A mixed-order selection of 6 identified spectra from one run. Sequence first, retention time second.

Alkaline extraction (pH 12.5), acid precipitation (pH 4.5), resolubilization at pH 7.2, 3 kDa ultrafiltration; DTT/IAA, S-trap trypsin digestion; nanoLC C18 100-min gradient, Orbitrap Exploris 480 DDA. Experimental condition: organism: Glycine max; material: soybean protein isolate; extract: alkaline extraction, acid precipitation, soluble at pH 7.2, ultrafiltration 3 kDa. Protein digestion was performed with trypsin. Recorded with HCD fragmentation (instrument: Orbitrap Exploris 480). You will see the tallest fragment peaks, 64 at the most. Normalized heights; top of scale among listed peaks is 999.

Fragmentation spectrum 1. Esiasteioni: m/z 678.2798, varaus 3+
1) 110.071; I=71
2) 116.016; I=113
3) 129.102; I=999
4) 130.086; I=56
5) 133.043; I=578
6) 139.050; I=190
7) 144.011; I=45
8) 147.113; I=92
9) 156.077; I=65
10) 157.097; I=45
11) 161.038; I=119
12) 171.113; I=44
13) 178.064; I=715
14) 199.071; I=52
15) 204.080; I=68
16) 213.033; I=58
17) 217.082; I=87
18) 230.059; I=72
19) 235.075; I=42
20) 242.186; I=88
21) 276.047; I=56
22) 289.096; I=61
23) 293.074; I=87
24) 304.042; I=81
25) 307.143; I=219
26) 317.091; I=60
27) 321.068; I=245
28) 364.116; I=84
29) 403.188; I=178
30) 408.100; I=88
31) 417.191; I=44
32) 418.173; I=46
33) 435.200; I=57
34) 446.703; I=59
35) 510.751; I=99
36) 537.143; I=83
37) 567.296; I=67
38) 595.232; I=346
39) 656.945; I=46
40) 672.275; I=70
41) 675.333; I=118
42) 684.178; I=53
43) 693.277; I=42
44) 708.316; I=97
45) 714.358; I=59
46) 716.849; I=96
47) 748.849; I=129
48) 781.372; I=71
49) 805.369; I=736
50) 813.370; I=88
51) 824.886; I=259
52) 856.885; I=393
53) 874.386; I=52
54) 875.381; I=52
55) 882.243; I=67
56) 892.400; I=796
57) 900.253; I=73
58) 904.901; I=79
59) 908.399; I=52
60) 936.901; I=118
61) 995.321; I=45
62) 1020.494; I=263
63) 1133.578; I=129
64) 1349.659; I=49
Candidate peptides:
- C[+57.0215]C[+57.0215]SEM[+15.9949]SELKSPIC[+57.0215]QC[+57.0215]K	99%
Ions assigned:
1) 110.071; I=71 ?
2) 116.016; I=113 ?
3) 129.102; I=999 y1-H2O
4) 130.086; I=56 y1-NH3
5) 133.043; I=578 a1
6) 139.050; I=190 ?
7) 144.011; I=45 ?
8) 147.113; I=92 y1
9) 156.077; I=65 ?
10) 157.097; I=45 ?
11) 161.038; I=119 ?
12) 171.113; I=44 ?
13) 178.064; I=715 ?
14) 199.071; I=52 int SE-H2O
15) 204.080; I=68 ?
16) 213.033; I=58 ?
17) 217.082; I=87 int SE
18) 230.059; I=72 ?
19) 235.075; I=42 int M[+15.9949]S
20) 242.186; I=88 int LK
21) 276.047; I=56 ?
22) 289.096; I=61 int C[+57.0215]Q
23) 293.074; I=87 a2
24) 304.042; I=81 ?
25) 307.143; I=219 y2
26) 317.091; I=60 ?
27) 321.068; I=245 b2
28) 364.116; I=84 int SEM[+15.9949]
29) 403.188; I=178 y6++
30) 408.100; I=88 b3
31) 417.191; I=44 y3-H2O
32) 418.173; I=46 y3-NH3
33) 435.200; I=57 y3
34) 446.703; I=59 y7++
35) 510.751; I=99 y8++
36) 537.143; I=83 b4
37) 567.296; I=67 y9++
38) 595.232; I=346 y4
39) 656.945; I=46 precursor-CH4SO+++
40) 672.275; I=70 precursor-H2O+++
41) 675.333; I=118 y11++
42) 684.178; I=53 b5
43) 693.277; I=42 ?
44) 708.316; I=97 y5
45) 714.358; I=59 ?
46) 716.849; I=96 y12-CH4SO++
47) 748.849; I=129 y12++
48) 781.372; I=71 y13-CH4SO++
49) 805.369; I=736 y6
50) 813.370; I=88 y13++
51) 824.886; I=259 y14-CH4SO++
52) 856.885; I=393 y14++
53) 874.386; I=52 y7-H2O
54) 875.381; I=52 y7-NH3
55) 882.243; I=67 b7-H2O
56) 892.400; I=796 y7
57) 900.253; I=73 b7
58) 904.901; I=79 y15-CH4SO++
59) 908.399; I=52 ?
60) 936.901; I=118 y15++
61) 995.321; I=45 b8-H2O
62) 1020.494; I=263 y8
63) 1133.578; I=129 y9
64) 1349.659; I=49 y11
tR = 34.5 min

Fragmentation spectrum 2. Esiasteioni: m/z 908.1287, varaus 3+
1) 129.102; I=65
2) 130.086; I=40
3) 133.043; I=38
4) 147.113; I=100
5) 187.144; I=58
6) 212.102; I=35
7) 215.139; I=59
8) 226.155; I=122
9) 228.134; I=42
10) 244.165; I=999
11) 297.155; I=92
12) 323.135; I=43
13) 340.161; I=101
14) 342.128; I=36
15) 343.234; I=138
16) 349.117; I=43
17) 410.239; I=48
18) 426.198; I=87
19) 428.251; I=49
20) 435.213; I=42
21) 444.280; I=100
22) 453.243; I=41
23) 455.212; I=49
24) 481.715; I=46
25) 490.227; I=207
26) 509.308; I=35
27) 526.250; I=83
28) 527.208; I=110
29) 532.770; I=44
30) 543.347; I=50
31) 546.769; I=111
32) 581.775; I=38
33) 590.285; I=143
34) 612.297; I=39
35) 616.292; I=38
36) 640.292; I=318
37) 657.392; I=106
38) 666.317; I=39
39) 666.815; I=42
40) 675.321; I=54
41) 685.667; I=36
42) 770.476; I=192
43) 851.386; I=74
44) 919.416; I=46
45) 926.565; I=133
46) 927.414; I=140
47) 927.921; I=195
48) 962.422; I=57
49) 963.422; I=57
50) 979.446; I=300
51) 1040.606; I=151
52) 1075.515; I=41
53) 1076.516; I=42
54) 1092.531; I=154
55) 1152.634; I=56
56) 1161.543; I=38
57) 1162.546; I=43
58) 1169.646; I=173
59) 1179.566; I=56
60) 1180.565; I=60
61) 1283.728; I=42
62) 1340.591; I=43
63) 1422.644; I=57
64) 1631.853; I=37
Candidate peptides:
- LPEDANPNQISC[+57.0215]TLENGVLNVTVPK	95%
Ions assigned:
1) 129.102; I=65 y1-H2O
2) 130.086; I=40 y1-NH3
3) 133.043; I=38 C(cam) immonium
4) 147.113; I=100 y1
5) 187.144; I=58 int TL-CO
6) 212.102; I=35 int NP
7) 215.139; I=59 int TL
8) 226.155; I=122 y2-H2O
9) 228.134; I=42 int LN
10) 244.165; I=999 y2
11) 297.155; I=92 ?
12) 323.135; I=43 ?
13) 340.161; I=101 int PNQ
14) 342.128; I=36 int PED
15) 343.234; I=138 y3
16) 349.117; I=43 int SC[+57.0215]T
17) 410.239; I=48 ?
18) 426.198; I=87 ?
19) 428.251; I=49 int LNVT
20) 435.213; I=42 ?
21) 444.280; I=100 y4
22) 453.243; I=41 int PNQI
23) 455.212; I=49 b4
24) 481.715; I=46 ?
25) 490.227; I=207 ?
26) 509.308; I=35 ?
27) 526.250; I=83 b5
28) 527.208; I=110 int PEDAN
29) 532.770; I=44 ?
30) 543.347; I=50 y5
31) 546.769; I=111 ?
32) 581.775; I=38 ?
33) 590.285; I=143 ?
34) 612.297; I=39 a6
35) 616.292; I=38 ?
36) 640.292; I=318 b6
37) 657.392; I=106 y6
38) 666.317; I=39 ?
39) 666.815; I=42 ?
40) 675.321; I=54 ?
41) 685.667; I=36 ?
42) 770.476; I=192 y7
43) 851.386; I=74 b8
44) 919.416; I=46 ?
45) 926.565; I=133 y9
46) 927.414; I=140 ?
47) 927.921; I=195 ?
48) 962.422; I=57 b9-NH3
49) 963.422; I=57 b9-NH3 iso1
50) 979.446; I=300 b9
51) 1040.606; I=151 y10
52) 1075.515; I=41 ?
53) 1076.516; I=42 ?
54) 1092.531; I=154 b10
55) 1152.634; I=56 y11-NH3
56) 1161.543; I=38 b11-H2O
57) 1162.546; I=43 b11-NH3
58) 1169.646; I=173 y11
59) 1179.566; I=56 b11
60) 1180.565; I=60 b11 iso1
61) 1283.728; I=42 ?
62) 1340.591; I=43 ?
63) 1422.644; I=57 ?
64) 1631.853; I=37 ?
tR = 61.5 min

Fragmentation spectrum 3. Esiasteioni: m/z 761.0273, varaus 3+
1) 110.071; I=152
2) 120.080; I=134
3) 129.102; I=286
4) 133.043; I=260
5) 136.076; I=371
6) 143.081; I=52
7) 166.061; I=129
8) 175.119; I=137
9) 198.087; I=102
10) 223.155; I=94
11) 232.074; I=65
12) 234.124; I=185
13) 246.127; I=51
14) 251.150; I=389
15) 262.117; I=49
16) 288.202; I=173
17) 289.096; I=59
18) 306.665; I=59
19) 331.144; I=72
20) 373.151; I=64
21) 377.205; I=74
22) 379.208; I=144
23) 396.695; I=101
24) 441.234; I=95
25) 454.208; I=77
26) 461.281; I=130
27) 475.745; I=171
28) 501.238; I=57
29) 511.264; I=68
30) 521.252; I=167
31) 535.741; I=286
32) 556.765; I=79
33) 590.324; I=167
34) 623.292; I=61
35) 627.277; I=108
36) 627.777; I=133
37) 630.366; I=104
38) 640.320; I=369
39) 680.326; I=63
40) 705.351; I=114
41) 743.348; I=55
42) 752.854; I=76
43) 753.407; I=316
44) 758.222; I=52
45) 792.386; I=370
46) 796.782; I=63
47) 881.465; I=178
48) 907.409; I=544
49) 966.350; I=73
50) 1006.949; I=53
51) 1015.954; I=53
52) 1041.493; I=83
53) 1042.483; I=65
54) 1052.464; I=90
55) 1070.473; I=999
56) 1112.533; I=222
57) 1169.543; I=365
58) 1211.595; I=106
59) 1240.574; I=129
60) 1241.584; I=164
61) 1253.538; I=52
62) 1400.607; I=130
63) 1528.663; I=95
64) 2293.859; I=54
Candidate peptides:
- LHQNFIQC[+57.0215]AVYDSDESKAR	99%
Ions assigned:
1) 110.071; I=152 H immonium
2) 120.080; I=134 F immonium
3) 129.102; I=286 ?
4) 133.043; I=260 C(cam) immonium
5) 136.076; I=371 Y immonium
6) 143.081; I=52 ?
7) 166.061; I=129 ?
8) 175.119; I=137 y1
9) 198.087; I=102 ?
10) 223.155; I=94 a2
11) 232.074; I=65 int C[+57.0215]A
12) 234.124; I=185 int NF-CO
13) 246.127; I=51 ?
14) 251.150; I=389 b2
15) 262.117; I=49 int NF
16) 288.202; I=173 ?
17) 289.096; I=59 int QC[+57.0215]
18) 306.665; I=59 ?
19) 331.144; I=72 int C[+57.0215]AV
20) 373.151; I=64 ?
21) 377.205; I=74 b6++
22) 379.208; I=144 b3
23) 396.695; I=101 y7++
24) 441.234; I=95 b7++
25) 454.208; I=77 y8++
26) 461.281; I=130 y4
27) 475.745; I=171 ?
28) 501.238; I=57 ?
29) 511.264; I=68 ?
30) 521.252; I=167 b8++
31) 535.741; I=286 y9++
32) 556.765; I=79 b9++
33) 590.324; I=167 y5
34) 623.292; I=61 b5-NH3
35) 627.277; I=108 ?
36) 627.777; I=133 ?
37) 630.366; I=104 ?
38) 640.320; I=369 b5
39) 680.326; I=63 ?
40) 705.351; I=114 y6
41) 743.348; I=55 ?
42) 752.854; I=76 ?
43) 753.407; I=316 b6
44) 758.222; I=52 ?
45) 792.386; I=370 y7
46) 796.782; I=63 ?
47) 881.465; I=178 b7
48) 907.409; I=544 y8
49) 966.350; I=73 ?
50) 1006.949; I=53 y17-H2O++
51) 1015.954; I=53 y17++
52) 1041.493; I=83 b8
53) 1042.483; I=65 ?
54) 1052.464; I=90 y9-H2O
55) 1070.473; I=999 y9
56) 1112.533; I=222 b9
57) 1169.543; I=365 y10
58) 1211.595; I=106 b10
59) 1240.574; I=129 y11
60) 1241.584; I=164 y11 iso1
61) 1253.538; I=52 ?
62) 1400.607; I=130 y12
63) 1528.663; I=95 y13
64) 2293.859; I=54 ?
tR = 39.1 min

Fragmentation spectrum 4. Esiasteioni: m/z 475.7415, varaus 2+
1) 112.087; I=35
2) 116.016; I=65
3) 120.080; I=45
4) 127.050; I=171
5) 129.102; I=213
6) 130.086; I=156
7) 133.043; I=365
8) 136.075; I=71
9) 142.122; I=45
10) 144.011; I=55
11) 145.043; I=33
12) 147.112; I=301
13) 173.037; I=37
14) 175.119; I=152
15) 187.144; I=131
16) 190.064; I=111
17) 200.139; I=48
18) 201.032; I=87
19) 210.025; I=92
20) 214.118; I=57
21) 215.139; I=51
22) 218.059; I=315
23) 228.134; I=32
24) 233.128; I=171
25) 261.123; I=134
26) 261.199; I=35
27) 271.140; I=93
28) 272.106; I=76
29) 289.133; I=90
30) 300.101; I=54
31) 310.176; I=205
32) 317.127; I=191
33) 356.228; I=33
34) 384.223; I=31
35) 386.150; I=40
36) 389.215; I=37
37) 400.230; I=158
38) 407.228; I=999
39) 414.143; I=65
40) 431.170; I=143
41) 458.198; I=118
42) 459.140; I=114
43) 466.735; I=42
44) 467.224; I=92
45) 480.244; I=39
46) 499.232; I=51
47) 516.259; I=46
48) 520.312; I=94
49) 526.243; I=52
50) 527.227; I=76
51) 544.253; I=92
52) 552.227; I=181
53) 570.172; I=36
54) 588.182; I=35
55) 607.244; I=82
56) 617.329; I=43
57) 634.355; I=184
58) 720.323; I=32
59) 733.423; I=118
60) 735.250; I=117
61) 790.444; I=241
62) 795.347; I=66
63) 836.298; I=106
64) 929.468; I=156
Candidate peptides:
- C[+57.0215]GVNIPYK	99%
Ions assigned:
1) 112.087; I=35 ?
2) 116.016; I=65 ?
3) 120.080; I=45 ?
4) 127.050; I=171 ?
5) 129.102; I=213 y1-H2O
6) 130.086; I=156 y1-NH3
7) 133.043; I=365 a1
8) 136.075; I=71 Y immonium
9) 142.122; I=45 ?
10) 144.011; I=55 ?
11) 145.043; I=33 ?
12) 147.112; I=301 y1
13) 173.037; I=37 ?
14) 175.119; I=152 ?
15) 187.144; I=131 ?
16) 190.064; I=111 a2
17) 200.139; I=48 int NI-CO
18) 201.032; I=87 ?
19) 210.025; I=92 ?
20) 214.118; I=57 int VN
21) 215.139; I=51 ?
22) 218.059; I=315 b2
23) 228.134; I=32 int NI
24) 233.128; I=171 int PY-CO
25) 261.123; I=134 int PY
26) 261.199; I=35 ?
27) 271.140; I=93 int GVN
28) 272.106; I=76 ?
29) 289.133; I=90 a3
30) 300.101; I=54 ?
31) 310.176; I=205 y2
32) 317.127; I=191 b3
33) 356.228; I=33 ?
34) 384.223; I=31 int GVNI
35) 386.150; I=40 ?
36) 389.215; I=37 y3-H2O
37) 400.230; I=158 ?
38) 407.228; I=999 y3
39) 414.143; I=65 b4-NH3
40) 431.170; I=143 b4
41) 458.198; I=118 ?
42) 459.140; I=114 ?
43) 466.735; I=42 precursor-H2O++
44) 467.224; I=92 precursor-NH3++
45) 480.244; I=39 ?
46) 499.232; I=51 ?
47) 516.259; I=46 a5
48) 520.312; I=94 y4
49) 526.243; I=52 b5-H2O
50) 527.227; I=76 b5-NH3
51) 544.253; I=92 b5
52) 552.227; I=181 ?
53) 570.172; I=36 ?
54) 588.182; I=35 ?
55) 607.244; I=82 ?
56) 617.329; I=43 y5-NH3
57) 634.355; I=184 y5
58) 720.323; I=32 ?
59) 733.423; I=118 y6
60) 735.250; I=117 ?
61) 790.444; I=241 y7
62) 795.347; I=66 ?
63) 836.298; I=106 ?
64) 929.468; I=156 ?
tR = 38.7 min

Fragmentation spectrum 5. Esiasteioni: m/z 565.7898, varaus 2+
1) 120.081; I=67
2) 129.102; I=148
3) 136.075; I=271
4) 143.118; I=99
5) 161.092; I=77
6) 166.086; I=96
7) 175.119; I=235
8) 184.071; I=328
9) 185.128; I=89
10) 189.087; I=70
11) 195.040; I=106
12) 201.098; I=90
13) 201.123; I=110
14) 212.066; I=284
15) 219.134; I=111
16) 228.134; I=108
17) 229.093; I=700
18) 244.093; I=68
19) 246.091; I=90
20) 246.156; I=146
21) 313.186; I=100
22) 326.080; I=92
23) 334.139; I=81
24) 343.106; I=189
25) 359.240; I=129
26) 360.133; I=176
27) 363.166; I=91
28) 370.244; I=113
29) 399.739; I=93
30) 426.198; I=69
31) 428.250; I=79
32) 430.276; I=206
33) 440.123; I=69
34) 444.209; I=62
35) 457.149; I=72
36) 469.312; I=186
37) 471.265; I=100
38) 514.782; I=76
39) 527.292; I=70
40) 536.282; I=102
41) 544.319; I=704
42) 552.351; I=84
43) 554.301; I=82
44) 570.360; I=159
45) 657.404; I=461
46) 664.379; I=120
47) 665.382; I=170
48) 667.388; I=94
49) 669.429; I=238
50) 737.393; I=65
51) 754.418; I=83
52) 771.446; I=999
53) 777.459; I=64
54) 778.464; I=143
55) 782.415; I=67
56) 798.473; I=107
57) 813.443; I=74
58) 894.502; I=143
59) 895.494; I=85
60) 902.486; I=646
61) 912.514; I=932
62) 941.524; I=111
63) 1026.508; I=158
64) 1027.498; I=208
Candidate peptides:
- NNMNINALAR	99%
Ions assigned:
1) 120.081; I=67 ?
2) 129.102; I=148 ?
3) 136.075; I=271 ?
4) 143.118; I=99 ?
5) 161.092; I=77 ?
6) 166.086; I=96 ?
7) 175.119; I=235 y1
8) 184.071; I=328 ?
9) 185.128; I=89 int AL
10) 189.087; I=70 ?
11) 195.040; I=106 ?
12) 201.098; I=90 a2
13) 201.123; I=110 ?
14) 212.066; I=284 b2-NH3
15) 219.134; I=111 ?
16) 228.134; I=108 int NI
17) 229.093; I=700 b2
18) 244.093; I=68 ?
19) 246.091; I=90 int NM
20) 246.156; I=146 y2
21) 313.186; I=100 ?
22) 326.080; I=92 ?
23) 334.139; I=81 ?
24) 343.106; I=189 b3-NH3
25) 359.240; I=129 y3
26) 360.133; I=176 b3
27) 363.166; I=91 ?
28) 370.244; I=113 ?
29) 399.739; I=93 ?
30) 426.198; I=69 ?
31) 428.250; I=79 ?
32) 430.276; I=206 y4
33) 440.123; I=69 ?
34) 444.209; I=62 ?
35) 457.149; I=72 b4-NH3
36) 469.312; I=186 ?
37) 471.265; I=100 ?
38) 514.782; I=76 ?
39) 527.292; I=70 y5-NH3
40) 536.282; I=102 ?
41) 544.319; I=704 y5
42) 552.351; I=84 ?
43) 554.301; I=82 ?
44) 570.360; I=159 ?
45) 657.404; I=461 y6
46) 664.379; I=120 ?
47) 665.382; I=170 ?
48) 667.388; I=94 ?
49) 669.429; I=238 ?
50) 737.393; I=65 ?
51) 754.418; I=83 y7-NH3
52) 771.446; I=999 y7
53) 777.459; I=64 ?
54) 778.464; I=143 ?
55) 782.415; I=67 ?
56) 798.473; I=107 ?
57) 813.443; I=74 ?
58) 894.502; I=143 ?
59) 895.494; I=85 ?
60) 902.486; I=646 y8
61) 912.514; I=932 ?
62) 941.524; I=111 ?
63) 1026.508; I=158 ?
64) 1027.498; I=208 ?
tR = 40.3 min

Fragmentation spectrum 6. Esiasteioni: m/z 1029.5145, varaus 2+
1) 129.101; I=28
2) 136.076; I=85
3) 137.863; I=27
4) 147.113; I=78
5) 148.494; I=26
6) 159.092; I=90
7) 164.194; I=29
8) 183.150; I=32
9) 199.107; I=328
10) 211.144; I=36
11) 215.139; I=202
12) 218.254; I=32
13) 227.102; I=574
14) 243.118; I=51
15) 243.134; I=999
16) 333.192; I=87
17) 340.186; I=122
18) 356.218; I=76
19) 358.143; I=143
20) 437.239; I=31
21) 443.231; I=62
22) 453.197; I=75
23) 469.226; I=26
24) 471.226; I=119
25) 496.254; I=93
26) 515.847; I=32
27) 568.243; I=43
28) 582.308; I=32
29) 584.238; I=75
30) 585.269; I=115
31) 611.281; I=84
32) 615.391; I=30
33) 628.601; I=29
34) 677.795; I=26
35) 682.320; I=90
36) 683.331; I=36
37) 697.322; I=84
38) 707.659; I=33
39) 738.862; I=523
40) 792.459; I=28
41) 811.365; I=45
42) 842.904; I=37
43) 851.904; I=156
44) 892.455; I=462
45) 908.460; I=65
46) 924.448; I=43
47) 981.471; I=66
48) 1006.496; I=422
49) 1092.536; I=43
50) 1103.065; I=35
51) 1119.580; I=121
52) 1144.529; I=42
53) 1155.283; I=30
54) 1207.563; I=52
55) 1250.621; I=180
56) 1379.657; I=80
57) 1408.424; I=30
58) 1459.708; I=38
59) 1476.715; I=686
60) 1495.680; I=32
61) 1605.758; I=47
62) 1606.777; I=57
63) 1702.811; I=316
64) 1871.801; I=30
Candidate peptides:
- LEIPEPEMINPLADYWK	99%
Ions assigned:
1) 129.101; I=28 y1-H2O
2) 136.076; I=85 Y immonium
3) 137.863; I=27 ?
4) 147.113; I=78 y1
5) 148.494; I=26 ?
6) 159.092; I=90 W immonium
7) 164.194; I=29 ?
8) 183.150; I=32 int IP-CO
9) 199.107; I=328 int PE-CO
10) 211.144; I=36 int IP
11) 215.139; I=202 a2
12) 218.254; I=32 ?
13) 227.102; I=574 int PE
14) 243.118; I=51 ?
15) 243.134; I=999 b2
16) 333.192; I=87 y2
17) 340.186; I=122 int EIP
18) 356.218; I=76 b3
19) 358.143; I=143 int PEM
20) 437.239; I=31 int IPEP
21) 443.231; I=62 ?
22) 453.197; I=75 int PEPE
23) 469.226; I=26 int EIPE
24) 471.226; I=119 int PEMI
25) 496.254; I=93 y3
26) 515.847; I=32 ?
27) 568.243; I=43 ?
28) 582.308; I=32 b5
29) 584.238; I=75 int PEPEM
30) 585.269; I=115 int PEMIN
31) 611.281; I=84 y4
32) 615.391; I=30 ?
33) 628.601; I=29 ?
34) 677.795; I=26 ?
35) 682.320; I=90 y5
36) 683.331; I=36 ?
37) 697.322; I=84 int PEPEMI
38) 707.659; I=33 ?
39) 738.862; I=523 y12++
40) 792.459; I=28 ?
41) 811.365; I=45 ?
42) 842.904; I=37 y14-H2O++
43) 851.904; I=156 y14++
44) 892.455; I=462 y7
45) 908.460; I=65 ?
46) 924.448; I=43 ?
47) 981.471; I=66 ?
48) 1006.496; I=422 y8
49) 1092.536; I=43 ?
50) 1103.065; I=35 ?
51) 1119.580; I=121 y9
52) 1144.529; I=42 ?
53) 1155.283; I=30 ?
54) 1207.563; I=52 ?
55) 1250.621; I=180 y10
56) 1379.657; I=80 y11
57) 1408.424; I=30 ?
58) 1459.708; I=38 ?
59) 1476.715; I=686 y12
60) 1495.680; I=32 ?
61) 1605.758; I=47 y13
62) 1606.777; I=57 ?
63) 1702.811; I=316 y14
64) 1871.801; I=30 ?
tR = 67.2 min